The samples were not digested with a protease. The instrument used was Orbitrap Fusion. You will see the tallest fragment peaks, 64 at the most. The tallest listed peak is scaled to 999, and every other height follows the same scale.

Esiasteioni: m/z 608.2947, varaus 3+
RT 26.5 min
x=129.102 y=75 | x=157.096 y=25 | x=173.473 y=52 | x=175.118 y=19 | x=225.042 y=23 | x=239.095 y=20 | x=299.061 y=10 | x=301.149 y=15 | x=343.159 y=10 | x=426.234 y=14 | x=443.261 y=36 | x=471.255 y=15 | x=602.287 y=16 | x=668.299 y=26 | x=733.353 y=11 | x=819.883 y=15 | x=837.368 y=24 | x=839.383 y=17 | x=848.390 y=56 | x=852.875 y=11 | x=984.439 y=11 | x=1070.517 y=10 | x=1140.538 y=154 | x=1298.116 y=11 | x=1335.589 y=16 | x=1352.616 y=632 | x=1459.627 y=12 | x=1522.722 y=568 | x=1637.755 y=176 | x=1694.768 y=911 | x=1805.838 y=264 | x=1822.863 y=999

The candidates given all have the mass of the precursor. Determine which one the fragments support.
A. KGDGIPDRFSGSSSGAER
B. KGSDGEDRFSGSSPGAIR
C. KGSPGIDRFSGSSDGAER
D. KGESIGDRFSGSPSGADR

The answer is A.

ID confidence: very strong
Identified fragments:
175.118 y1
837.368 y9
984.439 y10
1140.538 y11
1352.616 y13
733.353 y14^2
1522.722 y15
1637.755 y16
1694.768 y17
301.149 b3
471.255 b5
1335.589 y13-NH3
668.299 y13-NH3^2
443.261 a5
602.287 parent-H2O^3
1822.863 parent
343.159 internal GDGI